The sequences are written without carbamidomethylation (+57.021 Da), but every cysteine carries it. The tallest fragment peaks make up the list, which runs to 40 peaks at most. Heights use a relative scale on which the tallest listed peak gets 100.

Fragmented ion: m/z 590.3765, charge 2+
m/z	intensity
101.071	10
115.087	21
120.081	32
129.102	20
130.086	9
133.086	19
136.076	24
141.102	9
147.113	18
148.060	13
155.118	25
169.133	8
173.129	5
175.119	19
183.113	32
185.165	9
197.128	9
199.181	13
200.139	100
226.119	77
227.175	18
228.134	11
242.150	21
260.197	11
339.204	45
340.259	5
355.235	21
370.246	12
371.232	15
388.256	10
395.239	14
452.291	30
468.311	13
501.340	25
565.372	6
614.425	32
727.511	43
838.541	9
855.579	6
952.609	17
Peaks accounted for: y(1) +K (147.113), y(2) +L (260.197), y(3) +Q (388.256), y(4) +L (501.340), y(5) +L (614.425), y(6) +I (727.511), b(2) +NL (228.134), y(1)-18 (129.102), y(1)-17 (130.086), y(3)-18 (370.246), y(3)-17 (371.232), y(7)-17 (838.541), a(2) (200.139), internal-LPQ (339.204), internal-ILL (340.259), internal-QIL (355.235), internal-LPQI (452.291), internal-PQILL (565.372), imm. Q (101.071)
Possible peptides:
- NLPQILLQLK (confidence 0.99)
Calculated mass: 1178.7387 Da; Precursor mass error: -0.2 ppm; Matched intensity: 52%; Bonds covered: 7 of 9; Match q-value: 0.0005; Peptide ends: one end was not made by the enzyme; Stretches of unproven order: N1-L2, P3-Q4

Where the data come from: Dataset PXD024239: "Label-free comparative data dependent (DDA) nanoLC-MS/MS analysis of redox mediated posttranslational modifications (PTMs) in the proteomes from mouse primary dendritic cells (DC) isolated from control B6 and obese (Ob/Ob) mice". The analysed material came from Mus musculus. Enzymatic digestion was performed using trypsin. Mass spectrometer used: Q Exactive HF.